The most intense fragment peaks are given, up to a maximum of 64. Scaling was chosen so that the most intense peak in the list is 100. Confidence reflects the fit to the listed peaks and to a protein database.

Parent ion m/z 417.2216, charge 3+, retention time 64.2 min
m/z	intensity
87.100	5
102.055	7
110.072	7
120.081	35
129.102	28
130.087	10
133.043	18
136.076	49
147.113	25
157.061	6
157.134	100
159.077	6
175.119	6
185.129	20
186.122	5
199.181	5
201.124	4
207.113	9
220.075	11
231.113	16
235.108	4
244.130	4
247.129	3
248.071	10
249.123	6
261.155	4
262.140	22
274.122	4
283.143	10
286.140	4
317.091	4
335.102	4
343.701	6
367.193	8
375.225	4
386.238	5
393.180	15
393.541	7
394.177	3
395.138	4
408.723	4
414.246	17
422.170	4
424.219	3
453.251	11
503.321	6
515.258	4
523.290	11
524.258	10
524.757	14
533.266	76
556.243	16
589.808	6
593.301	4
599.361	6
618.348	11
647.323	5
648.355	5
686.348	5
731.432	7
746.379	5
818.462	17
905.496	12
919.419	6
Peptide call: AIC[Carbamidomethyl]SSIDKLDK
Match confidence: high, 99%
Other possibilities: none
Theoretical neutral mass: 1248.6384 Da | Mass error: +3.7 ppm | Bond coverage: 10 of 10 | Protein's organism: Homo sapiens | Observed mass: 1248.643 Da | Stretches of unproven order: none
Labelled peaks: y1-H2O = 129.102, y1-NH3 = 130.087, imm. C(cam) = 133.043, y1 = 147.113, a2 = 157.134, b2 = 185.129, int. SI = 201.124, int. C[Carbamidomethyl]S-CO = 220.075, y2-H2O = 244.130, int. C[Carbamidomethyl]S = 248.071, y2 = 262.140, int. IC[Carbamidomethyl] = 274.122, int. C[Carbamidomethyl]SS-H2O = 317.091, int. C[Carbamidomethyl]SS = 335.102, y3 = 375.225, y10^3 = 393.541, y8^2 = 453.251, y4 = 503.321, y9-H2O^2 = 524.258, y9-NH3^2 = 524.757, y9^2 = 533.266, y10^2 = 589.808, y5 = 618.348, y6 = 731.432, y7 = 818.462, y8 = 905.496

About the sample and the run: Source organism: Homo sapiens. The sample: material: glioblastoma cell line cells. MS2 fragmentation method: HCD.